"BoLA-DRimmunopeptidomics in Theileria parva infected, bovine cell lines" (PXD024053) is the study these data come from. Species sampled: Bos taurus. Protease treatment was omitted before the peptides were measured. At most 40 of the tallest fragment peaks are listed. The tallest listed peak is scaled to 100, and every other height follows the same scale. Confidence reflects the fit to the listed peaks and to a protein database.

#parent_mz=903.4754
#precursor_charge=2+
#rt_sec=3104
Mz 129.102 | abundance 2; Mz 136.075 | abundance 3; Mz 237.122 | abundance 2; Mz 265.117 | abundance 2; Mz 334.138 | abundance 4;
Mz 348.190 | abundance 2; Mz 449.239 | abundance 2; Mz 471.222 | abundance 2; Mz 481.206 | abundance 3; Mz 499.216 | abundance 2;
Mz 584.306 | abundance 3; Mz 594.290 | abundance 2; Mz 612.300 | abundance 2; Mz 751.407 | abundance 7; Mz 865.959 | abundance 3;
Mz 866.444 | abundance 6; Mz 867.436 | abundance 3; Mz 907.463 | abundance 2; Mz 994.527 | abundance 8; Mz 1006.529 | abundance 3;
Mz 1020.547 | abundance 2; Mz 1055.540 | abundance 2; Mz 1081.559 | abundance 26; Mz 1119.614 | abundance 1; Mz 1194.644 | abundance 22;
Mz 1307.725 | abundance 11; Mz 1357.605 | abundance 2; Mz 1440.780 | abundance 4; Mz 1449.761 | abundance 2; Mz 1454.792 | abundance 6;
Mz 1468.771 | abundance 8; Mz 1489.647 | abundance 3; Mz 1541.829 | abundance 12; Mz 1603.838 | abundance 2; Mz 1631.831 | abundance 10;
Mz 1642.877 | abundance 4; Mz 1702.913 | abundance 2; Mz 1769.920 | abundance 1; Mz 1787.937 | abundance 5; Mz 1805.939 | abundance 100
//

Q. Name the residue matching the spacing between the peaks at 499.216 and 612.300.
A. The residue mass of leucine or isoleucine (L/I) is 113.084, which matches the gap of 113.084.

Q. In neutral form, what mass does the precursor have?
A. Computed: 1804.936 Da. Method: (m/z − 1.00728) × 2.

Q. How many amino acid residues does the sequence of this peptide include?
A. It has 16 residues.

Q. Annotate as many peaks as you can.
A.
136.075,Imm-Y
237.122,a2
265.117,b2
334.138,b3-H2O
348.190,internal SFL
449.239,internal TSFL
471.222,a4
481.206,b4-H2O
499.216,b4
584.306,a5
594.290,b5-H2O
612.300,b5
751.407,y7
865.959,b15^2
994.527,y9
1055.540,b9
1081.559,y10
1194.644,y11
1307.725,y12
1440.780,a13
1454.792,y13
1468.771,b13
1541.829,y14
1603.838,a14
1631.831,b14
1642.877,y15
1805.939,parent

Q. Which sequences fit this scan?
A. YTSFLLSKDGRTVYVG
Confidence in the match: near certain

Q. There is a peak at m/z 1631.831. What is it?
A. m/z: 1631.831 | Ion: b14 | Description: the first 14 residues (YTSFLLSKDGRTVY), charge 1+

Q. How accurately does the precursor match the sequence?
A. Compared with the calculated m/z (903.4753), the error amounts to +0.2 ppm.

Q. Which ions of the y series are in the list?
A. y7, y9, y10, y11, y12, y13, y14 and y15.

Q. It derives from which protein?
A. Semaphorin-4B (SEMA4B, F1MYZ4), residues 66 to 81.